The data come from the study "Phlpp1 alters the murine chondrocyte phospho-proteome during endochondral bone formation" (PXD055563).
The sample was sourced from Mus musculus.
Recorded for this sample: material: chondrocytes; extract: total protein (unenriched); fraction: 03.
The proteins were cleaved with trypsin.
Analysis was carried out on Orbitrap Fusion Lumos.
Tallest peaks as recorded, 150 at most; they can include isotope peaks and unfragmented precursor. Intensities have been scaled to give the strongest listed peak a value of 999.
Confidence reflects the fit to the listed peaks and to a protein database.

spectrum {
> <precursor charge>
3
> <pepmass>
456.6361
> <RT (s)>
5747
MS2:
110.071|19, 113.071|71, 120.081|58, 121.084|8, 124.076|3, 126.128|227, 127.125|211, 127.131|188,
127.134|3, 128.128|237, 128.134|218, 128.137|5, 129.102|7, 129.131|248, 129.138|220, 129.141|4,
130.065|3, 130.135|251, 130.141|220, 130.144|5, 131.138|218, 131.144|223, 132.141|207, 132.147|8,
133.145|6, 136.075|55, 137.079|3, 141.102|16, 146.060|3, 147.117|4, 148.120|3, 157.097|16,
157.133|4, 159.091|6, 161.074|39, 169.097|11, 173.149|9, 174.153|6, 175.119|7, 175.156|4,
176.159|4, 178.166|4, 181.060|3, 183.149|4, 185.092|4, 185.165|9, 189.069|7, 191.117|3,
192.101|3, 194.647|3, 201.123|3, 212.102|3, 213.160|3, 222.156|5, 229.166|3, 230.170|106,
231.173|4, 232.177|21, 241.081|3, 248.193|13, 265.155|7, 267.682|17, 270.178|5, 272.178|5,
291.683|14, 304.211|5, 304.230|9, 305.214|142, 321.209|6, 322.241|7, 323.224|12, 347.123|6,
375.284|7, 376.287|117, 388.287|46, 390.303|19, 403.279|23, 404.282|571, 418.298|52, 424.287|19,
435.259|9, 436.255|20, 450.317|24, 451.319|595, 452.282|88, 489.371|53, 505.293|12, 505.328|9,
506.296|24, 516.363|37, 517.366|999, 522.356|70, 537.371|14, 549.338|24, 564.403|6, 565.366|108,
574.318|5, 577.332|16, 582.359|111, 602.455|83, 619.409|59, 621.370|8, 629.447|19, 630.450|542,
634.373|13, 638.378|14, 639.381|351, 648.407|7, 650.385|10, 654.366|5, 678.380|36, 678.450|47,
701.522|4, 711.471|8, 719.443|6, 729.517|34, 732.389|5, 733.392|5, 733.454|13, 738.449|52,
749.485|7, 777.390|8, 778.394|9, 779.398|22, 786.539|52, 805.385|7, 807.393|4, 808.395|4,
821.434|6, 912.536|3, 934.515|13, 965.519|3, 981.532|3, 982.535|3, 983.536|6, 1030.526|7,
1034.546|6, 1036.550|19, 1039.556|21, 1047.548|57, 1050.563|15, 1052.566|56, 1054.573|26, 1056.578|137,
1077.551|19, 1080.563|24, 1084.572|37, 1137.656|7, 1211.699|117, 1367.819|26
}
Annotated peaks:
y1: 451.319
y2: 582.359
y2²⁺: 291.683
y3: 639.381
y4: 738.449
b1: 404.282
b2: 517.366
b3: 630.450
b4: 729.517
b5: 786.539
y3-H2O: 621.370
a1: 376.287
a2: 489.371
a3: 602.455
a4: 701.522
VG-CO internal: 129.102
VG internal: 157.097
GM-CO internal: 161.074
IV-CO internal: 185.165
GM internal: 189.069
IV internal: 213.160
IVG internal: 270.178
cleaved tag: 305.214
reporter ion: 126.128
reporter ion: 127.125
reporter ion: 127.131
reporter ion: 127.134
reporter ion: 128.128
reporter ion: 128.134
reporter ion: 128.137
reporter ion: 129.131
reporter ion: 129.138
reporter ion: 129.141
reporter ion: 130.135
reporter ion: 130.141
reporter ion: 130.144
reporter ion: 131.138
reporter ion: 131.144
reporter ion: 132.141
reporter ion: 132.147
reporter ion: 133.145
Proposed sequence: (+304.21)-VLIVGMK(+304.21) [very high]
Elemental formula: C51[13C]14H116N10[15N]4O14S; Theoretical neutral mass: 1366.8867 Da; Precursor error: -0.2 ppm; Matched intensity: 76%; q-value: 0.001; From protein: SUMO-activating enzyme subunit 1 (Sae1, Q9R1T2); Residues: 43-49; Species: Mus musculus; Observed mass: 1366.886 Da; Order taken from the database: none